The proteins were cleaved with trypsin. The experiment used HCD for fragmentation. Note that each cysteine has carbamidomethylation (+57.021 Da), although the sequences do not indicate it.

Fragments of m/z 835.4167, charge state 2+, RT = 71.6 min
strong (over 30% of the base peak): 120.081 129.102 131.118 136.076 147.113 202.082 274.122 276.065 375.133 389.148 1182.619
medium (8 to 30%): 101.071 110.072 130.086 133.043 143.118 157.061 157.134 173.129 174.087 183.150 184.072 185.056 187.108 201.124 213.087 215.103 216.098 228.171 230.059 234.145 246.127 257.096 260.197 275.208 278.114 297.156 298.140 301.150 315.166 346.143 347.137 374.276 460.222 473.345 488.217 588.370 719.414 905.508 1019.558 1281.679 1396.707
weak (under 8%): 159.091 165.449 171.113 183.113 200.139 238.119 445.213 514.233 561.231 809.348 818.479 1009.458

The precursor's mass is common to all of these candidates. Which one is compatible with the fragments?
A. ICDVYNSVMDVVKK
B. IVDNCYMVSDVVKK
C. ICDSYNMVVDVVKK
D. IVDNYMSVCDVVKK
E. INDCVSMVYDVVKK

A
Ion matches (b and y): 15 for A, 6 for B, 9 for C, 5 for D and 5 for E.

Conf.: very high
What each peak is: y1 +K at 147.113, y2 +K at 275.208, y3 +V at 374.276, y4 +V at 473.345, y5 +D at 588.370, y6 +M at 719.414, y7 +V at 818.479, y8 +S at 905.508, y9 +N at 1019.558, y10 +Y at 1182.619, y11 +V at 1281.679, y12 +D at 1396.707, b2 +IC at 274.122, b3 +D at 389.148, b4 +V at 488.217, y1-H2O at 129.102, y1-NH3 at 130.086, a2 at 246.127, a4 at 460.222, internal-NSV at 301.150, internal-VMD at 346.143, internal-CDV at 375.133, internal-VMDV at 445.213, immonium C(cam) at 133.043, immonium Y at 136.076